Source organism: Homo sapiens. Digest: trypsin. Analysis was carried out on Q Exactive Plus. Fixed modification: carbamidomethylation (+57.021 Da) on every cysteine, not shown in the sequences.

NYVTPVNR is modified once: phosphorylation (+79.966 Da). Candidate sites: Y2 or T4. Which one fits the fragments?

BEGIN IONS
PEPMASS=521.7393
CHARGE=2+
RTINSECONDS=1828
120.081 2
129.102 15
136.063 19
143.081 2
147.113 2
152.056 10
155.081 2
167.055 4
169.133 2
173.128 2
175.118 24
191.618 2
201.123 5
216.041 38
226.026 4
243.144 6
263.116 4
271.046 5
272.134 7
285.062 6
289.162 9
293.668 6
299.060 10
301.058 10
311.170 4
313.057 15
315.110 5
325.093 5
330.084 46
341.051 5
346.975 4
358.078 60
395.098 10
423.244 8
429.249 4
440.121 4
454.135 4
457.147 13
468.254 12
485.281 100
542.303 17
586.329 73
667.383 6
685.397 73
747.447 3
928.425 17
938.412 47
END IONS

With the modification on Y2 there is a fit to b2 at 358.078, y5 at 586.329 and y6 at 685.397; with it on T4 there is not. The site of modification is Y2; the peptide is NY(ph)VTPVNR.

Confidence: confident, 99%
Ions assigned:
mz,ion
173.128,int(VT-CO)
175.118,y1
201.123,int(VT)
216.041,immonium Y(ph)
243.144,y4^2
272.134,y2-NH3
289.162,y2
293.668,y5^2
311.170,int(PVN)
330.084,a2
341.051,b2-NH3
358.078,b2
440.121,b3-NH3
457.147,b3
468.254,y4-NH3
485.281,y4
586.329,y5
667.383,y6-H2O
685.397,y6
928.425,y7